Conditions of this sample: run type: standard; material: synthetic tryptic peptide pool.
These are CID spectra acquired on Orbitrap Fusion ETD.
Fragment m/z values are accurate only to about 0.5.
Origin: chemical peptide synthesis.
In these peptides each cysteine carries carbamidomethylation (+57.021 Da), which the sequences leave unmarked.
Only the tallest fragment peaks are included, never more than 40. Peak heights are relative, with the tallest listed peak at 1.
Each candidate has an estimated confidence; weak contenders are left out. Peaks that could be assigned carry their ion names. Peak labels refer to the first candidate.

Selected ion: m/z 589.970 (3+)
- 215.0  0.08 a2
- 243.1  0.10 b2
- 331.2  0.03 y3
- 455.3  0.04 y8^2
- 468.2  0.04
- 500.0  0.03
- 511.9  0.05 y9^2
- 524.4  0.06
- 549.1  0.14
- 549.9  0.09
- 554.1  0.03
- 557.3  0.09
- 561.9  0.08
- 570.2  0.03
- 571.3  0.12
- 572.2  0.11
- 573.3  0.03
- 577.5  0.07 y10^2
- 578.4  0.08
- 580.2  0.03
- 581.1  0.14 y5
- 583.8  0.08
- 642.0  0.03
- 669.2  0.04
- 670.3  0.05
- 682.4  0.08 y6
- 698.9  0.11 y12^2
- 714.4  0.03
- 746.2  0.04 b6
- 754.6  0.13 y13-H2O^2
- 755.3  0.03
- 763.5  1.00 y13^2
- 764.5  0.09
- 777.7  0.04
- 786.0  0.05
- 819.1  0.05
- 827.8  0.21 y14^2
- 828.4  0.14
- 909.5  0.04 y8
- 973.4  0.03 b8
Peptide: LEENEMINLTLHPSK
Confidence in the match: high
Modifications: none
Calculated mass: 1766.8873 Da
Share of listed intensity explained: 57%